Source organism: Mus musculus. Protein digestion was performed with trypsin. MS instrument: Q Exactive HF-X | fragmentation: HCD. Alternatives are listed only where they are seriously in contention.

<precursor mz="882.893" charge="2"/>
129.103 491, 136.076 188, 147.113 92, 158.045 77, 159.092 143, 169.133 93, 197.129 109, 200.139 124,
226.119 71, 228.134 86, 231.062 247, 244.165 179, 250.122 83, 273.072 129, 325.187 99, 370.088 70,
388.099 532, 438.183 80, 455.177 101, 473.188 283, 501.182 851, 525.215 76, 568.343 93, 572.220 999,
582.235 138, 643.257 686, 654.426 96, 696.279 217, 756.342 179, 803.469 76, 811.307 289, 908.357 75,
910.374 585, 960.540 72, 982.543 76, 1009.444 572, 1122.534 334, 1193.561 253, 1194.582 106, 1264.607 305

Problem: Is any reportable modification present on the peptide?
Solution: Yes, acetylation on the N-terminus.

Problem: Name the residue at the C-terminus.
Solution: Lysine (K).

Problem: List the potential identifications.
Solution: (ac)-DDDIAALVVDNGSGMCK (firm)

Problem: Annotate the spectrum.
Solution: 129.103 (y1-H2O) | 147.113 (y1) | 158.045 (b1) | 231.062 (DD internal) | 250.122 (y2) | 273.072 (b2) | 370.088 (b3-H2O) | 388.099 (b3) | 438.183 (y4) | 473.188 (a4) | 501.182 (b4) | 525.215 (y5) | 572.220 (b5) | 582.235 (y6) | 643.257 (b6) | 696.279 (y7) | 756.342 (b7) | 811.307 (y8) | 910.374 (y9) | 1009.444 (y10) | 1122.534 (y11) | 1193.561 (y12) | 1264.607 (y13)

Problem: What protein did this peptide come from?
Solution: Actin, cytoplasmic 1 (Actb, P60710), residues 2 to 18.

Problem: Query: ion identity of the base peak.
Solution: The peak at m/z 572.220 is b5: the first 5 residues (DDDIA), charge 1+.